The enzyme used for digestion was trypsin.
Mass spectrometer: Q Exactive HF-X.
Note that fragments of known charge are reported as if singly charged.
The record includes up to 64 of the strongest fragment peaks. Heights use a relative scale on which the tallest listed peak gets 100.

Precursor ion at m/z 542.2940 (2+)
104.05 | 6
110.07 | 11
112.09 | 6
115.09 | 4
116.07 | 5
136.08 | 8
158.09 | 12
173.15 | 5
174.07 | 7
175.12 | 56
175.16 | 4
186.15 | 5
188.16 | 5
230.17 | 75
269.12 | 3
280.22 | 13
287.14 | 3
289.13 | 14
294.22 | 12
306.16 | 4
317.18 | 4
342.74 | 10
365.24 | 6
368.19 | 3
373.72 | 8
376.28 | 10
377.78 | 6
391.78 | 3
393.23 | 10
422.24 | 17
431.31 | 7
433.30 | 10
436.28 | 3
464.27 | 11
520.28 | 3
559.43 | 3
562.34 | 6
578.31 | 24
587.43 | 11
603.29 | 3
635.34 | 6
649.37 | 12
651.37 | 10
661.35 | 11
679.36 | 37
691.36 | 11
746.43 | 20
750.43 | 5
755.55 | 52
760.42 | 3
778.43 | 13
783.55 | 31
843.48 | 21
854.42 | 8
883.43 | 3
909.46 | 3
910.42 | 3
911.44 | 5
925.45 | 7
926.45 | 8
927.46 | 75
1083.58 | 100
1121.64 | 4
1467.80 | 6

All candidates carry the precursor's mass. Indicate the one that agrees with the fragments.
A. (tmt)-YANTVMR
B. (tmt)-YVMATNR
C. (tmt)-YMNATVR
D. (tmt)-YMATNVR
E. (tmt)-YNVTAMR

(A)
Matched b and y ions per candidate: 9 for A, 4 for B, 4 for C, 4 for D and 6 for E.

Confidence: secure, 99%
Peak identities: 104.05 immonium M, 112.09 immonium R-NH3, 136.08 immonium Y, 158.09 y1-NH3, 175.12 y1, 230.17 whole tag, 269.12 internal ANT-H2O, 287.14 internal ANT, 289.13 y2-NH3, 306.16 y2, 365.24 a1, 393.23 b1, 436.28 a2, 464.27 b2, 578.31 b3, 603.29 y5-NH3, 651.37 a4, 661.35 b4-H2O, 679.36 b4, 691.36 y6, 750.43 a5, 760.42 b5-H2O, 778.43 b5, 909.46 b6, 1083.58 prec